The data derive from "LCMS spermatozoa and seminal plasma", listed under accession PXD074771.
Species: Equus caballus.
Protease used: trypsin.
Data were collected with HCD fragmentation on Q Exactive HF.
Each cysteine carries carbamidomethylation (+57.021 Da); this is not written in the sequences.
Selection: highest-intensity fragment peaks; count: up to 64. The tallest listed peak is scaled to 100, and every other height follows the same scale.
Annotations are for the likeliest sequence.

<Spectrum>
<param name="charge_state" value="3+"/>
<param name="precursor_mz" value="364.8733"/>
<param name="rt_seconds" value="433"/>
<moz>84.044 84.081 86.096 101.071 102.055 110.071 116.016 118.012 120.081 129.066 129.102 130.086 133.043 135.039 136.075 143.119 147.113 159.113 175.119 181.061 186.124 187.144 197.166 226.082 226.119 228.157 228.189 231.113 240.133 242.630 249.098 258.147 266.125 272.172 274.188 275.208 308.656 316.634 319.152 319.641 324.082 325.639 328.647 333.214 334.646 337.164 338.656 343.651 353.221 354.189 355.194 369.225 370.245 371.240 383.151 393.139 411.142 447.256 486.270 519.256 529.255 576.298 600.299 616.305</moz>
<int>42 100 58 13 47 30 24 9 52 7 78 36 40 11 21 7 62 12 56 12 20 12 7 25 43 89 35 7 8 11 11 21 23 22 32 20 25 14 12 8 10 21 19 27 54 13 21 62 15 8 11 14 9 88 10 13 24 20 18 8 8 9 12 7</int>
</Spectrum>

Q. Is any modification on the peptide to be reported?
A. No, there is none to report.

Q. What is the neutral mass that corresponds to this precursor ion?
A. Take the m/z, subtract 1.00728, multiply what remains by 3, and you get 1091.598 Da.

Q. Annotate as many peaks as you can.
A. 84.044 imm E-H2O; 84.081 imm K-NH3; 86.096 imm L/I; 101.071 imm Q; 102.055 imm E; 120.081 imm F; 129.102 y1-H2O; 130.086 y1-NH3; 147.113 y1; 275.208 y2; 353.221 b3-NH3; 370.245 b3; 447.256 y4; 576.298 y5

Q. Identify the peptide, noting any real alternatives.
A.
- KIQFEGDKK (prob. 99%)

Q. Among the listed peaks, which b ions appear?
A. b3.

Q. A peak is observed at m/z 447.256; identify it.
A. Ion: y4. m/z: 447.256. Corresponds to the last 4 residues (GDKK), charge 1+.